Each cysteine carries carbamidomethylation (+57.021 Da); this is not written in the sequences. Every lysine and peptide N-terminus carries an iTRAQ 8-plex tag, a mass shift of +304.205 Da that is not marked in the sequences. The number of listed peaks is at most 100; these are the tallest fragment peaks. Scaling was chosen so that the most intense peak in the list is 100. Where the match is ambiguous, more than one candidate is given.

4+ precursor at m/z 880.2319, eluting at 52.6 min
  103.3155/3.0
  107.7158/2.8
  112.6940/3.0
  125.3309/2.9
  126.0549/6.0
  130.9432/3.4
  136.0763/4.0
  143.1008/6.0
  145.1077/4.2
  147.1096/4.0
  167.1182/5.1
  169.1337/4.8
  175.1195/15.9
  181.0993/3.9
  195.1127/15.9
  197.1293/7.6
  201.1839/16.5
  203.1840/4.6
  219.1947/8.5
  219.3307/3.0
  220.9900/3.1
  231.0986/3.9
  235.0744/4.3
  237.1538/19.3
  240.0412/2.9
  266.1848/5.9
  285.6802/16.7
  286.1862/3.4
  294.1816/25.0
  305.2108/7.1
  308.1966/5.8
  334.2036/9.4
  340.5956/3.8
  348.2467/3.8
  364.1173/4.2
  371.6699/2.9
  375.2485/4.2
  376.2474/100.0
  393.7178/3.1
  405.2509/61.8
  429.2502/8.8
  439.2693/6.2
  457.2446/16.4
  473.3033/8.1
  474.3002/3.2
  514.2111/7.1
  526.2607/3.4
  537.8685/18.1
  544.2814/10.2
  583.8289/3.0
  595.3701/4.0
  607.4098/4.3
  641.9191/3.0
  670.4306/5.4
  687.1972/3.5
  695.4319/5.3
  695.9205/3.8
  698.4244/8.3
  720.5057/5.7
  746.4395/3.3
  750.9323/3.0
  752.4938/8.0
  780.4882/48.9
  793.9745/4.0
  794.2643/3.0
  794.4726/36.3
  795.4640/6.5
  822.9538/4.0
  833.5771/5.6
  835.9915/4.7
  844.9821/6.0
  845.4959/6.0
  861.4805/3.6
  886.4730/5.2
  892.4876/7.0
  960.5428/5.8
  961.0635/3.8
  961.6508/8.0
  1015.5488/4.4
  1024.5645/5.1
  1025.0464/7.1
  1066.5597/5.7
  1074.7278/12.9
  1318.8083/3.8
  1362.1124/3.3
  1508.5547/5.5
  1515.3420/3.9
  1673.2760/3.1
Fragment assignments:
136.0763  imm. Y
175.1195  y1
294.1816  int PPV
305.2108  tag ion
308.1966  int PPL
348.2467  a1
364.1173  int SM(ox)E
376.2474  b1
405.2509  int PPPL
457.2446  int PPVY
473.3033  b2
474.3002  b2 13C
514.2111  int PTAED
537.8685  y6(2+)
544.2814  int PPVYS
595.3701  y7(2+)
607.4098  y2
695.4319  y9(2+)
720.5057  y3
752.4938  a5
780.4882  b5
794.4726  y11(2+)
833.5771  y4
835.9915  y12-18(2+)
844.9821  y12(2+)
845.4959  y12(2+) 13C
961.6508  y5
1015.5488  y15-18(2+)
1024.5645  y15(2+)
1074.7278  y6
1318.8083  y8
ID: APPPLPPVYSM(ox)ETETPTAEDIQLLKR
Chance of being right: 99%
PTMs: oxidation on M11 | Matched intensity: 60% | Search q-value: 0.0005 | Precursor neutral mass: 3516.898 Da

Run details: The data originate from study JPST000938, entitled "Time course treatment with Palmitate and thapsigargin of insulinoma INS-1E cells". The specimen is from Rattus rattus. Experimental condition: material: INS-1E insulinoma cells; strain: INS-1E. Peptides were produced with trypsin as the protease. These are HCD spectra acquired on LTQ Orbitrap Velos.